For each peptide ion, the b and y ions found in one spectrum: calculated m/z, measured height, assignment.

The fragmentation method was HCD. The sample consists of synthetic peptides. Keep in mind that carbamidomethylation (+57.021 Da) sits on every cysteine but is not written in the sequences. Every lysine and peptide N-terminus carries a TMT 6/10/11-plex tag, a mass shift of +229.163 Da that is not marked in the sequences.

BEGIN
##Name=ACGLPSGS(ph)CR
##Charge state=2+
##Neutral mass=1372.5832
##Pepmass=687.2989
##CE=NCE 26
| Mass | Relative % | annotation |
| :--- | :--- | :--- |
| 175.1190 | 28 | y1 |
| 301.2073 | 24 | b1 |
| 335.1496 | 61 | y2 |
| 518.2595 | 14 | b3 |
| 631.3435 | 100 | b4 |
| 728.3962 | 3 | b5 |
| 743.2542 | 10 | y6 |
| 815.4283 | 17 | b6 |
| 872.4498 | 7 | b7 |
END

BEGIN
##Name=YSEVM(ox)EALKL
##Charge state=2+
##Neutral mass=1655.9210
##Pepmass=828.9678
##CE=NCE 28
| Mass | Relative % | annotation |
| :--- | :--- | :--- |
| 393.2336 | 53 | b1 |
| 480.2656 | 16 | b2 |
| 489.3598 | 36 | y2 |
| 602.4438 | 22 | y3 |
| 609.3082 | 41 | b3 |
| 673.4810 | 30 | y4 |
| 708.3766 | 31 | b4 |
| 763.4205 | 100 | b9²⁺ |
| 802.5236 | 17 | y5 |
| 855.4120 | 8 | b5 |
| 949.5590 | 10 | y6 |
| 984.4546 | 9 | b6 |
| 1048.6274 | 11 | y7 |
| 1055.4917 | 8 | b7 |
| 1168.5757 | 11 | b8 |
| 1177.6699 | 4 | y8 |
| 1264.7020 | 17 | y9 |
END

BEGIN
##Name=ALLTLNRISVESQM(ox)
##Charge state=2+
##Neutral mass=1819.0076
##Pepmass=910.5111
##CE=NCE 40
| Mass | Relative % | annotation |
| :--- | :--- | :--- |
| 166.0532 | 10 | y1 |
| 294.1118 | 2 | y2 |
| 301.2073 | 100 | b1 |
| 381.1439 | 2 | y3 |
| 414.2914 | 79 | b2 |
| 506.3293 | 19 | b7²⁺ |
| 527.3754 | 48 | b3 |
| 562.8713 | 4 | b8²⁺ |
| 606.3873 | 11 | b9²⁺ |
| 628.4232 | 47 | b4 |
| 655.9215 | 9 | b10²⁺ |
| 720.4428 | 30 | b11²⁺ |
| 741.5072 | 27 | b5 |
| 763.9588 | 24 | b12²⁺ |
| 827.9881 | 10 | b13²⁺ |
| 855.5501 | 20 | b6 |
| 1011.6512 | 5 | b7 |
| 1211.7673 | 3 | b9 |
| 1439.8783 | 5 | b11 |
END

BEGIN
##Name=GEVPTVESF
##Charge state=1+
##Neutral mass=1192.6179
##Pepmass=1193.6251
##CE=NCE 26
| Mass | Relative % | annotation |
| :--- | :--- | :--- |
| 287.1917 | 2 | b1 |
| 416.2343 | 26 | b2 |
| 515.3027 | 100 | b3 |
| 612.3555 | 4 | b4 |
| 679.3297 | 28 | y6 |
| 713.4031 | 21 | b5 |
| 778.3981 | 4 | y7 |
| 812.4716 | 44 | b6 |
| 941.5141 | 56 | b7 |
| 1028.5461 | 26 | b8 |
END

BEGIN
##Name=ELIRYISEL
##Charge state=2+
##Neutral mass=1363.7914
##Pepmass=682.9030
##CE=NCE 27
| Mass | Relative % | annotation |
| :--- | :--- | :--- |
| 132.1019 | 3 | y1 |
| 261.1445 | 3 | y2 |
| 348.1765 | 9 | y3 |
| 359.2128 | 21 | b1 |
| 371.2447 | 16 | b4²⁺ |
| 452.7763 | 7 | b5²⁺ |
| 472.2969 | 10 | b2 |
| 509.3184 | 14 | b6²⁺ |
| 552.8344 | 9 | b7²⁺ |
| 585.3809 | 10 | b3 |
| 617.3557 | 100 | b8²⁺ |
| 780.4250 | 3 | y6 |
| 893.5091 | 5 | y7 |
| 1006.5931 | 9 | y8 |
END

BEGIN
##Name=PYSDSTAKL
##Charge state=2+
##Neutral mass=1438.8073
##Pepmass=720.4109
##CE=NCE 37
| Mass | Relative % | annotation |
| :--- | :--- | :--- |
| 327.2230 | 4 | b1 |
| 489.3598 | 34 | y2 |
| 490.2863 | 32 | b2 |
| 560.3969 | 26 | y3 |
| 577.3184 | 13 | b3 |
| 654.8636 | 55 | b8²⁺ |
| 661.4446 | 20 | y4 |
| 692.3453 | 100 | b4 |
| 748.4766 | 78 | y5 |
| 779.3773 | 13 | b5 |
| 863.5035 | 18 | y6 |
| 880.4250 | 18 | b6 |
| 950.5356 | 29 | y7 |
| 951.4621 | 21 | b7 |
| 1113.5989 | 11 | y8 |
END

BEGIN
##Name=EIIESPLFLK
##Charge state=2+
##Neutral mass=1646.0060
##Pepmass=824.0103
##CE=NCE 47
| Mass | Relative % | annotation |
| :--- | :--- | :--- |
| 359.2128 | 100 | b1 |
| 376.2757 | 25 | y1 |
| 472.2969 | 52 | b2 |
| 489.3598 | 12 | y2 |
| 585.3809 | 21 | b3 |
| 636.4282 | 10 | y3 |
| 714.4235 | 20 | b4 |
| 749.5123 | 1 | y4 |
| 801.4556 | 10 | b5 |
| 846.5651 | 5 | y5 |
| 898.5083 | 1 | b6 |
| 933.5970 | 2 | y6 |
| 1011.5924 | 2 | b7 |
END

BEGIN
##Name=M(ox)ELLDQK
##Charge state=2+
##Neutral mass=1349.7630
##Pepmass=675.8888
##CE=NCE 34
| Mass | Relative % | annotation |
| :--- | :--- | :--- |
| 376.2757 | 14 | y1 |
| 377.2056 | 10 | b1 |
| 504.3343 | 100 | y2 |
| 506.2482 | 10 | b2 |
| 619.3613 | 24 | y3 |
| 732.4453 | 21 | y4 |
| 845.5294 | 14 | y5 |
| 847.4433 | 21 | b5 |
| 974.5720 | 10 | y6 |
END

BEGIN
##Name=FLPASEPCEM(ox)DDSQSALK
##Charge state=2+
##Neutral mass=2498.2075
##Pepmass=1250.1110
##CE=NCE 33
| Mass | Relative % | annotation |
| :--- | :--- | :--- |
| 376.2757 | 35 | y1 |
| 377.2386 | 71 | b1 |
| 489.3598 | 16 | y2 |
| 490.3227 | 100 | b2 |
| 560.3969 | 12 | y3 |
| 587.3754 | 5 | b3 |
| 647.4290 | 15 | y4 |
| 658.4125 | 17 | b4 |
| 745.4446 | 15 | b5 |
| 775.4875 | 5 | y5 |
| 813.3710 | 9 | y12²⁺ |
| 862.5195 | 29 | y6 |
| 874.4872 | 46 | b6 |
| 971.5400 | 1 | b7 |
| 977.5465 | 16 | y7 |
| 1005.4533 | 7 | y16²⁺ |
| 1061.9954 | 2 | y17²⁺ |
| 1092.5735 | 5 | y8 |
| 1131.5706 | 1 | b8 |
| 1239.6089 | 1 | y9 |
| 1260.6132 | 2 | b9 |
| 1522.6755 | 1 | b11 |
| 1625.7349 | 6 | y12 |
| 1637.7025 | 1 | b12 |
END

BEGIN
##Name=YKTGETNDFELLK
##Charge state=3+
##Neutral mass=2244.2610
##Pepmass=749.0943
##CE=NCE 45
| Mass | Relative % | annotation |
| :--- | :--- | :--- |
| 366.2469 | 2 | y4²⁺ |
| 375.7494 | 6 | b2²⁺ |
| 376.2757 | 81 | y1 |
| 393.2336 | 19 | b1 |
| 426.2732 | 6 | b3²⁺ |
| 454.7839 | 8 | b4²⁺ |
| 489.3598 | 50 | y2 |
| 497.2946 | 2 | y6²⁺ |
| 519.3052 | 24 | b5²⁺ |
| 569.8290 | 6 | b6²⁺ |
| 602.4438 | 28 | y3 |
| 604.8398 | 3 | y8²⁺ |
| 626.8505 | 16 | b7²⁺ |
| 684.3640 | 100 | b8²⁺ |
| 731.4865 | 14 | y4 |
| 750.4915 | 8 | b2 |
| 757.8982 | 9 | b9²⁺ |
| 822.4195 | 10 | b10²⁺ |
| 851.5391 | 5 | b3 |
| 878.5549 | 13 | y5 |
| 908.5605 | 3 | b4 |
| 993.5818 | 4 | y6 |
| 1037.6031 | 8 | b5 |
| 1107.6248 | 2 | y7 |
| 1208.6724 | 3 | y8 |
| 1252.6937 | 2 | b7 |
| 1367.7207 | 9 | b8 |
END

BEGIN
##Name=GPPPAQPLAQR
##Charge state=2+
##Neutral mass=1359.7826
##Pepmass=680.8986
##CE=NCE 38
| Mass | Relative % | annotation |
| :--- | :--- | :--- |
| 175.1190 | 36 | y1 |
| 287.1917 | 100 | b1 |
| 303.1775 | 5 | y2 |
| 374.2146 | 7 | y3 |
| 384.2444 | 34 | b2 |
| 392.2272 | 1 | y7²⁺ |
| 440.7536 | 8 | y8²⁺ |
| 481.2972 | 2 | b3 |
| 487.2987 | 2 | y4 |
| 489.2800 | 45 | y9²⁺ |
| 537.8063 | 23 | y10²⁺ |
| 584.3515 | 29 | y5 |
| 649.3871 | 24 | b5 |
| 712.4100 | 6 | y6 |
| 777.4457 | 62 | b6 |
| 783.4471 | 6 | y7 |
| 880.4999 | 31 | y8 |
| 977.5527 | 34 | y9 |
| 987.5825 | 7 | b8 |
| 1058.6196 | 8 | b9 |
| 1074.6055 | 39 | y10 |
END